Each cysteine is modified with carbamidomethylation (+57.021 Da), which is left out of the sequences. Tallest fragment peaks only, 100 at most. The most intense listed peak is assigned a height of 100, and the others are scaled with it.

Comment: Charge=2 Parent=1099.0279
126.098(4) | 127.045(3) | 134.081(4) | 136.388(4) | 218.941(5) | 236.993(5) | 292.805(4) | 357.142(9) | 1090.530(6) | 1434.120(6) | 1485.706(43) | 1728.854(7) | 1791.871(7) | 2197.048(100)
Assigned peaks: 1485.71 [y12]; 357.14 [b4]; 1090.53 [parent-NH3++]; 2197.05 [parent]
Assignment: SPDGLEISYIREFGPEEMK
Conf.: possible, 60%

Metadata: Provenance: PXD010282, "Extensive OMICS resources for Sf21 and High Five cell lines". Organisms in this study: Spodoptera frugiperda and Trichoplusia ni. Recorded for this sample: strain: High Five; material: cells; extract: tryptic peptides, high pH reversed-phase prefractionated; method: MaxQuant Andromeda peak list, HCD FTMS. Peptides were generated by digestion with trypsin. The software merged each recognised isotope cluster into one peak at charge 1.